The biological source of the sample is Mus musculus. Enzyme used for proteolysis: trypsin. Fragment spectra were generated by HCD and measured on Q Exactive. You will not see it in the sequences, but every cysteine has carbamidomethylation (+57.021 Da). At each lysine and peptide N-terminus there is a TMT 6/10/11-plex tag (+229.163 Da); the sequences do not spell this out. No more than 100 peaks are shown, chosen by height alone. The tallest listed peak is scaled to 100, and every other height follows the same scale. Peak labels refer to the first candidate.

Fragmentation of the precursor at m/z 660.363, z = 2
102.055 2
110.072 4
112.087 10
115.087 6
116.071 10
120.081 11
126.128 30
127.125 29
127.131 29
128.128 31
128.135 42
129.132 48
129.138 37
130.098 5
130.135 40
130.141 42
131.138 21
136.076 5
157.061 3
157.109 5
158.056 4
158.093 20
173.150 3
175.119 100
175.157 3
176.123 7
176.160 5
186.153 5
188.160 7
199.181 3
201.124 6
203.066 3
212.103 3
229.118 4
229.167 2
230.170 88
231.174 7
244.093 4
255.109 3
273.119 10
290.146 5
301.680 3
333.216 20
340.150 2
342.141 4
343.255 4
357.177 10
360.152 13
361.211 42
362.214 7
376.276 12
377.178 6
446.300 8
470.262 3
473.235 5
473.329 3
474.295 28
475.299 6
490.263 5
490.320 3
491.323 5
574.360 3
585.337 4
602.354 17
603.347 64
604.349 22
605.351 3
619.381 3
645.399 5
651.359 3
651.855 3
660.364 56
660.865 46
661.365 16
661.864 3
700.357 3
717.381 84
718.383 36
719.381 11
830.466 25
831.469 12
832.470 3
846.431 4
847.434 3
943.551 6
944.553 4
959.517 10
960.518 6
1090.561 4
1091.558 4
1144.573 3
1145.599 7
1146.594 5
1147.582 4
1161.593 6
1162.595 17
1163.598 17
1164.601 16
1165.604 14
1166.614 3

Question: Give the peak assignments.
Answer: 175.119 -> y_1, 290.146 -> y_2, 377.178 -> y_3, 490.263 -> y_4, 603.347 -> y_5, 846.431 -> y_7, 959.517 -> y_8, 361.211 -> b_1, 474.295 -> b_2, 602.354 -> b_3, 717.381 -> b_4, 830.466 -> b_5, 943.551 -> b_6, 1145.599 -> b_8, 157.109 -> y_1-H2O, 158.093 -> y_1-NH3, 273.119 -> y_2-NH3, 360.152 -> y_3-NH3, 473.235 -> y_4-NH3, 700.357 -> b_4-NH3, 333.216 -> a_1, 446.300 -> a_2, 574.360 -> a_3, 651.359 -> precursor-H2O++, 660.364 -> precursor++, 201.124 -> LS internal, 203.066 -> SD internal, 229.118 -> DL internal, 244.093 -> QD internal, 357.177 -> LQD internal, 470.262 -> LQDL internal, 112.087 -> imm(R-NH3), 230.170 -> intact tag, 126.128 -> tag reporter, 127.125 -> tag reporter, 127.131 -> tag reporter, 128.128 -> tag reporter, 128.135 -> tag reporter, 129.132 -> tag reporter, 129.138 -> tag reporter, 130.135 -> tag reporter, 130.141 -> tag reporter, 131.138 -> tag reporter, 176.123 -> y_1 isotope, 231.174 -> intact tag isotope, 362.214 -> b_1 isotope, 475.299 -> b_2 isotope, 604.349 -> y_5 isotope, 605.351 -> y_5 2nd isotope, 651.855 -> precursor-H2O++ isotope, 660.865 -> precursor++ isotope, 661.365 -> precursor++ 2nd isotope, 661.864 -> precursor++ 3rd isotope, 718.383 -> b_4 isotope, 719.381 -> b_4 2nd isotope, 831.469 -> b_5 isotope, 832.470 -> b_5 2nd isotope, 847.434 -> y_7 isotope, 944.553 -> b_6 isotope, 960.518 -> y_8 isotope, 1146.594 -> b_8 isotope

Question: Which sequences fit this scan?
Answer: MLQDLLSDR [0.99]

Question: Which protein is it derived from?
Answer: Myomegalin (Pde4dip, Q80YT7), residues 626 to 634.